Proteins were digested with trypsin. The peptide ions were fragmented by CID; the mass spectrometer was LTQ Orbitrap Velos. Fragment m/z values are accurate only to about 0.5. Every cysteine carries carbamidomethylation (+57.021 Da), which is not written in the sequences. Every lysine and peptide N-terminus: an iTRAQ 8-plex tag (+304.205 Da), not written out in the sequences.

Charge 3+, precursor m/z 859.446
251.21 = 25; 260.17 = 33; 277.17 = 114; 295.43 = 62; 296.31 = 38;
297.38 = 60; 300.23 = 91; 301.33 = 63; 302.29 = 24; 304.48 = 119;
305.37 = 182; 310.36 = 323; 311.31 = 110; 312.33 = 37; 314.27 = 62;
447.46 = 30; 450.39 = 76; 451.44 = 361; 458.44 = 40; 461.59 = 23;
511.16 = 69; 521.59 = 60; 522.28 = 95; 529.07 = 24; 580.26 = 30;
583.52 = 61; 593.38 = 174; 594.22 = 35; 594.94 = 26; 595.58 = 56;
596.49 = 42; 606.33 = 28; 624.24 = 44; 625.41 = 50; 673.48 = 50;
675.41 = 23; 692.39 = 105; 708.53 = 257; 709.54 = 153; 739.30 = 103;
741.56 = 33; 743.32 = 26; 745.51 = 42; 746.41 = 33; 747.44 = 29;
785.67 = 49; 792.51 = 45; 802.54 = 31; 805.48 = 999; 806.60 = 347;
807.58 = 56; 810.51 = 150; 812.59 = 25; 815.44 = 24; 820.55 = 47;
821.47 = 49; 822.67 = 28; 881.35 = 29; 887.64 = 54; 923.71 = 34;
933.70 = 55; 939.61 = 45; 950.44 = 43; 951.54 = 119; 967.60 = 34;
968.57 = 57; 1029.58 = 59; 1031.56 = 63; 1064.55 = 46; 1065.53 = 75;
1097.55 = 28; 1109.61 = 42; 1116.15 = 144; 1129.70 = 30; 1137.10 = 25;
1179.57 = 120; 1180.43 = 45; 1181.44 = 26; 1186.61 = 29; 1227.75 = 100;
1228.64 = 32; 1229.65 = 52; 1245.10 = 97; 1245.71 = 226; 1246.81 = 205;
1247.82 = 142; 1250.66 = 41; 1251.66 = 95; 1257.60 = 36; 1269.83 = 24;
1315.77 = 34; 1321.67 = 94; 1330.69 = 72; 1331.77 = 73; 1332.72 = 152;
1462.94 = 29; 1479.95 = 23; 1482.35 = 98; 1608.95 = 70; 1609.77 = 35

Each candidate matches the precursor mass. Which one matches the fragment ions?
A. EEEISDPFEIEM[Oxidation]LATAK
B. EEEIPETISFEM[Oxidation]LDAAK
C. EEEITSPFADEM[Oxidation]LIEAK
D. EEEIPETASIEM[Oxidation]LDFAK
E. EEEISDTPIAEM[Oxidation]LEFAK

The answer is B. Count the b and y ions that match: 8 for A, 17 for B, 5 for C, 5 for D and 6 for E.

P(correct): 99%
Labelled peaks:
y1: 451.44
y2: 522.28
y3: 593.38
y3 13C: 594.22
b3: 692.39
y4: 708.53
y4 13C: 709.54
b4: 805.48
b4 13C: 806.60
y5: 821.47
y5 13C: 822.67
y6-17: 951.54
y6: 968.57
b6: 1031.56
y7: 1097.55
b8-18 or y8-17: 1227.75
b8: 1245.71
b8 13C: 1246.81
y9: 1331.77
b9: 1332.72
b10: 1479.95
b11: 1608.95
b11 13C: 1609.77